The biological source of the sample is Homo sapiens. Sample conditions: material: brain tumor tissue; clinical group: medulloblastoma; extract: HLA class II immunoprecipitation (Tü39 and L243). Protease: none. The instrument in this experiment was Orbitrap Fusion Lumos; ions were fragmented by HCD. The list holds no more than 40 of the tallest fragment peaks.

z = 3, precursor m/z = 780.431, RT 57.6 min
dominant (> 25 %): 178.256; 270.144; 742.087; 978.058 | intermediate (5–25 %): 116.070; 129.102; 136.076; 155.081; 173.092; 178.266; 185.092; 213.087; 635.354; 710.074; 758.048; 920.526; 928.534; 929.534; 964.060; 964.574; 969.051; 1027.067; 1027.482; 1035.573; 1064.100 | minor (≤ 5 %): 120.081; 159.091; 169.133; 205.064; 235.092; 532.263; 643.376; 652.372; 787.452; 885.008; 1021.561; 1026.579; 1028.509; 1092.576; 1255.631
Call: DPPSSPVKGYRIVYKPVSVPGP
Chance of being right: 90%
Elemental formula: C109H171N27O30; Monoisotopic mass: 2338.2685 Da; Share of listed intensity explained: 42%; Bonds covered: 8 of 21; Source protein: Collagen alpha-1(XIV) chain (COL14A1, Q05707); Location: 850-871; Taxon: Homo sapiens; Precursor neutral mass: 2338.271 Da; Stretches of unproven order: P3-S5, P6-Y10, R11-K15, P16-V19
Fragment matches:
ion	m/z
y1	116.070
y2	173.092
y3	270.144
y7	652.372
y17^2	928.534
y20^2	1064.100
y21^3	742.087
b2	213.087
b10	1028.509
b19^2	1035.573
y2-18	155.081
b19-17^2	1027.067
a2	185.092
imm Y	136.076